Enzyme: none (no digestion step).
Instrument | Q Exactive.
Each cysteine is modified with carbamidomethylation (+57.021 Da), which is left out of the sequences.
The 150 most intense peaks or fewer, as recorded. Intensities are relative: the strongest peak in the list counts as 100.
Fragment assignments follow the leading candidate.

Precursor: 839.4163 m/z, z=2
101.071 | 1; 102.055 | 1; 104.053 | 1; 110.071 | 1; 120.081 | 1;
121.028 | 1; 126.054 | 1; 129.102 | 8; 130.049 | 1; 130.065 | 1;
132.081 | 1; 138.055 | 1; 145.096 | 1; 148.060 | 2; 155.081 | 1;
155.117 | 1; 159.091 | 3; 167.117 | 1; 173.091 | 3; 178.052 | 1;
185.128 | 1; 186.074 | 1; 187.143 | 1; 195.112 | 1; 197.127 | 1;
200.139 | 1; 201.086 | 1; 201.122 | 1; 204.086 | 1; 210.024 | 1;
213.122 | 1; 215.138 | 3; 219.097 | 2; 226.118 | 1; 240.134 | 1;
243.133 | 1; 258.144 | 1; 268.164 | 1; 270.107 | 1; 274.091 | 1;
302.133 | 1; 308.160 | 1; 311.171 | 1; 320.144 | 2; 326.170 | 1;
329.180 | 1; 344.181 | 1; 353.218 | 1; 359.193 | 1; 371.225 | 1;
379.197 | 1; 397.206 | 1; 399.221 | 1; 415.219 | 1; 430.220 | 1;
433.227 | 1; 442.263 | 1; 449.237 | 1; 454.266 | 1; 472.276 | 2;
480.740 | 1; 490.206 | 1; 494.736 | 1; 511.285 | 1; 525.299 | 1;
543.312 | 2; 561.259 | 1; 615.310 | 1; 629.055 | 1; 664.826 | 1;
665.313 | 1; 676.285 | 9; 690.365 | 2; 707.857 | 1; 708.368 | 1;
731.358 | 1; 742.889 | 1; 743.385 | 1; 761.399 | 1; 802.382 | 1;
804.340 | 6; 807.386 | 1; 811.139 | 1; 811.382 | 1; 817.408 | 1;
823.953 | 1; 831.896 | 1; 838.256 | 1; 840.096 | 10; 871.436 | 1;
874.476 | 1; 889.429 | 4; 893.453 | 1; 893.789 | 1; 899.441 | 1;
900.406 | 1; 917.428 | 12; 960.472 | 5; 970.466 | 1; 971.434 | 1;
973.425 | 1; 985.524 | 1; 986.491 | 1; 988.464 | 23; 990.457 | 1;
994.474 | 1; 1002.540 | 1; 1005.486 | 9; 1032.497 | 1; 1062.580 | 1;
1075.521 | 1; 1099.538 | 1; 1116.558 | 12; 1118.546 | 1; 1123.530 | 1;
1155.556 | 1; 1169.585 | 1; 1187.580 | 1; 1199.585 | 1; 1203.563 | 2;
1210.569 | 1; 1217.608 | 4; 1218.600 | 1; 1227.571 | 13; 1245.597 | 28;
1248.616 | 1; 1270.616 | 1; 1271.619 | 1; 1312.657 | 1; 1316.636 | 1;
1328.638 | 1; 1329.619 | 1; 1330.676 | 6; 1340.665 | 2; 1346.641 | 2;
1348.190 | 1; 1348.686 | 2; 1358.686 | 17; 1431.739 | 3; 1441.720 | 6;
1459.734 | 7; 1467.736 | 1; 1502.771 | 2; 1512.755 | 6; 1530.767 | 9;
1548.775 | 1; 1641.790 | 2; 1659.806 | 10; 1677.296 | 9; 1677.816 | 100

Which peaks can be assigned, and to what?
101.07  immonium Q
102.06  immonium E
104.05  immonium M
130.05  y1-H2O
145.10  int TA-CO
148.06  y1
155.08  int TA-H2O
159.09  immonium W
173.09  int TA
185.13  int LA
187.14  int LT-CO
197.13  int LT-H2O
200.14  int AK
201.09  y2-H2O
215.14  int LT
219.10  y2
240.13  int KE-H2O
243.13  int EL
258.14  int KE
302.13  y3-H2O
311.17  int AKE-H2O
320.14  y3
326.17  int ELT-H2O
329.18  int AKE
344.18  int ELT
353.22  int KEL-H2O
371.23  int KEL
415.22  y4-H2O
430.22  b3
433.23  y4
442.26  int LAKE
472.28  int KELT
490.21  int SRMD
494.74  b8^2+
561.26  b4
676.29  b5
690.37  y6
743.39  y7-H2O
761.40  y7
804.34  b6
889.43  a7
900.41  b7-NH3
917.43  b7
960.47  a8
971.43  b8-NH3
985.52  y9-NH3
988.46  b8
1002.54  y9
1099.54  b9-NH3
1116.56  b9
1217.61  a10
1218.60  a10 iso1
1245.60  b10
1248.62  y11
1330.68  a11
1340.67  b11-H2O
1358.69  b11
1431.74  a12
1441.72  b12-H2O
1459.73  b12
1502.77  a13
1512.76  b13-H2O
1530.77  b13
1677.82  precursor

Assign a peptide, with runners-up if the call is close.
WSRMDQLAKELTAE [0.99]

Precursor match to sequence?
Calculated m/z 839.4169 implies an error of -0.7 ppm.